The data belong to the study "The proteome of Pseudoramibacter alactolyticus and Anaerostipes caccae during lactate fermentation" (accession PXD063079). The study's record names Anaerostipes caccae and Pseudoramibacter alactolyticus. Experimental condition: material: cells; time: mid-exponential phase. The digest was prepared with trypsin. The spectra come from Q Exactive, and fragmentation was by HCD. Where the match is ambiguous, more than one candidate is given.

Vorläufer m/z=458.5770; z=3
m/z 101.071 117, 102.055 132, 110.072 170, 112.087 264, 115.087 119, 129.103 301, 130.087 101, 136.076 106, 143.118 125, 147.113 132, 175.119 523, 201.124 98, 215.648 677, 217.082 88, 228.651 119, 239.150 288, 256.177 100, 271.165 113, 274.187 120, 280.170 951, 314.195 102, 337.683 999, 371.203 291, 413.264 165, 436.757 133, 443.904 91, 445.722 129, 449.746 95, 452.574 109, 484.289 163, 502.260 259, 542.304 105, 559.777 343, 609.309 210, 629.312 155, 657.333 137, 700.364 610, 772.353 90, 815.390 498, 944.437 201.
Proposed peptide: VRDLTDDEVRR (confidence 0.99)
PTMs: none; Molecular formula: C55H96N20O21; From protein: Small ribosomal subunit protein uS13 (rpsM, B0MGW1); Measured neutral mass: 1372.709 Da; Residues whose order the peaks leave open: V1-R2, T5-D6, V9-R10
Fragment matches:
m/z 101.071 117 = unassigned, 102.055 132 = E immonium, 110.072 170 = unassigned, 112.087 264 = R-NH3 immonium, 115.087 119 = unassigned, 129.103 301 = unassigned, 130.087 101 = unassigned, 136.076 106 = unassigned, 143.118 125 = unassigned, 147.113 132 = unassigned, 175.119 523 = y1, 201.124 98 = unassigned, 215.648 677 = y3^2, 217.082 88 = int TD, 228.651 119 = unassigned, 239.150 288 = b2-NH3, 256.177 100 = b2, 271.165 113 = y4-H2O^2, 274.187 120 = unassigned, 280.170 951 = y4^2, 314.195 102 = y2-NH3, 337.683 999 = y5^2, 371.203 291 = b3, 413.264 165 = y3-NH3, 436.757 133 = unassigned, 443.904 91 = unassigned, 445.722 129 = y7^2, 449.746 95 = unassigned, 452.574 109 = precursor-H2O^3, 484.289 163 = b4, 502.260 259 = y8^2, 542.304 105 = y4-NH3, 559.777 343 = y9^2, 609.309 210 = unassigned, 629.312 155 = y10-NH3^2, 657.333 137 = y5-NH3, 700.364 610 = b6, 772.353 90 = y6-NH3, 815.390 498 = b7, 944.437 201 = b8.